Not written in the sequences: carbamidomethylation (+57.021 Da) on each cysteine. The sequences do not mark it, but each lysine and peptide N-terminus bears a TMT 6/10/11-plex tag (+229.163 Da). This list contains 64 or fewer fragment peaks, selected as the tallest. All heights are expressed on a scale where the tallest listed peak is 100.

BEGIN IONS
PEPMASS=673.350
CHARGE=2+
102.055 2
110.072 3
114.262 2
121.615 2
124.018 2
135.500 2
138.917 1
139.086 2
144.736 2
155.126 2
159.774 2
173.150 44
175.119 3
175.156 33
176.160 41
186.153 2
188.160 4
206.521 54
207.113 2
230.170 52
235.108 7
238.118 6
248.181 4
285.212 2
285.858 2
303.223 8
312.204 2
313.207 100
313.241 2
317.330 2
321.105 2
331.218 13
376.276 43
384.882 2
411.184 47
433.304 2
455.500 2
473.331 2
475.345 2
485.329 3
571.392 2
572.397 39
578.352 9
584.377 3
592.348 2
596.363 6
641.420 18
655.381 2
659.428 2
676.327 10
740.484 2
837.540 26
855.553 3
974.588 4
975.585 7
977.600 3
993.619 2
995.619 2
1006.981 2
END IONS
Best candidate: T(+79.97)PVS(+79.97)PVK
Estimated confidence: secure
Alternative assignments: nothing close
Modifications: phosphorylation on T1 and phosphorylation on S4 | Chemical formula: C49[13C]8H100N10[15N]2O20P2 | Calculated monoisotopic mass: 1344.6861 Da | Bond coverage: 4 of 6 | Neutral mass: 1344.685 Da | Residues the ladder does not order: P2-S4
Fragment assignments: y1 376.276; y2 475.345; y3 572.397; b1 411.184; y4-H3PO4 641.420; y5-H3PO4 740.484; y6-H3PO4 837.540; b4-H3PO4 676.327; tag ion 230.170

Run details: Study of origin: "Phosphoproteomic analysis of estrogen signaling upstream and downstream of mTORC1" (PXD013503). Biological source: Homo sapiens. Sample conditions: strain: MCF-7; material: cells; mixed conditions: estrogen; estrogen plus rapamycin. The instrument used was Q Exactive.